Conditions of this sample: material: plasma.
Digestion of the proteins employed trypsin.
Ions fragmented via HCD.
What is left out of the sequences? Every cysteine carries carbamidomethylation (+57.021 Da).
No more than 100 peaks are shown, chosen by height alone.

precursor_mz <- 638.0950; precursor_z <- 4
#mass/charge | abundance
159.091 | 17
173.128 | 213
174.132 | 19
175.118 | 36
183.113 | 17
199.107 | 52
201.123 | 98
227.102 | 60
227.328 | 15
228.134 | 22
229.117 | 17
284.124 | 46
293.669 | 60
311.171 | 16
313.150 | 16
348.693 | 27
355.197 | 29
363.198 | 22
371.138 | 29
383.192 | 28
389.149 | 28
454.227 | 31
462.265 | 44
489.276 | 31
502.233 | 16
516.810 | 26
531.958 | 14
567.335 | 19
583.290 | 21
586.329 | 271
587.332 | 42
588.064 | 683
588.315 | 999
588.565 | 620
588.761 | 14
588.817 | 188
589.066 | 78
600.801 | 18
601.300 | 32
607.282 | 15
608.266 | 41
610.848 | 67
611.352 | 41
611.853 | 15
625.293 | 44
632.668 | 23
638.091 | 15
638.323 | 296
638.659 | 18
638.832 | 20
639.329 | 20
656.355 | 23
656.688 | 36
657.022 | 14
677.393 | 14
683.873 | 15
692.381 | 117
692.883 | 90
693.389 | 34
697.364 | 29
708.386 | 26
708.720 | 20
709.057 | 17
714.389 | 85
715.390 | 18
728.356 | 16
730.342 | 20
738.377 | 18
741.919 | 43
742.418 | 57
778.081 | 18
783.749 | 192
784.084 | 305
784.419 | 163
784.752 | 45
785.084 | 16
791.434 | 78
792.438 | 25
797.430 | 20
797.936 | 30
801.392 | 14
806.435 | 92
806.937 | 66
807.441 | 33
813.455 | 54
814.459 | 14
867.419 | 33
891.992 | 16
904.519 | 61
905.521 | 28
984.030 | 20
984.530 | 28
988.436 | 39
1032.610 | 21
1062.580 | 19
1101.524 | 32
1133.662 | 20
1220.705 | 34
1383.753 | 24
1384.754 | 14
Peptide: SLPEGVANGIEVYSTKINSKVTSR - near certain
Modified residues: none; Cleavages seen: 15 of 23; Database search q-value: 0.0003; Precursor neutral mass: 2548.351 Da; Order taken from the database: S1-L2, P3-E4, G5-V6, A7-I10, S19-K20, T22-S23
Annotation: 173.128 is a2+, 174.132 is a2+ isotope, 175.118 is y1+, 183.113 is b2-H2O+, 201.123 is b2+, 228.134 is int(GVA), 284.124 is int(PEG), 363.198 is y3+, 383.192 is int(PEGV), 454.227 is int(PEGVA), 462.265 is y4+, 516.810 is y9++, 567.335 is y10++, 588.064 is y22++++, 588.315 is y22++++ isotope, 588.565 is y22++++ 2nd isotope, 588.817 is y22++++ 3rd isotope, 610.848 is y11++, 611.352 is y11++ isotope, 611.853 is y11++ 2nd isotope, 638.091 is parent++++, 656.355 is y18+++, 656.688 is y18+++ isotope, 657.022 is y18+++ 2nd isotope, 677.393 is y6+, 683.873 is y12-NH3++, 692.381 is y12++, 692.883 is y12++ isotope, 693.389 is y12++ 2nd isotope, 708.386 is y20+++, 708.720 is y20+++ isotope, 709.057 is y20+++ 2nd isotope, 741.919 is y13++, 742.418 is y13++ isotope, 783.749 is y22+++, 784.084 is y22+++ isotope, 784.419 is y22+++ 2nd isotope, 784.752 is y22+++ 3rd isotope, 791.434 is y7+, 792.438 is y7+ isotope, 797.430 is y14-H2O++, 797.936 is y14-H2O++ isotope, 806.435 is y14++, 806.937 is y14++ isotope, 807.441 is y14++ 2nd isotope, 904.519 is y8+, 905.521 is y8+ isotope, 984.030 is y18++, 984.530 is y18++ isotope, 1032.610 is y9+, 1133.662 is y10+, 1383.753 is y12+, 1384.754 is y12+ isotope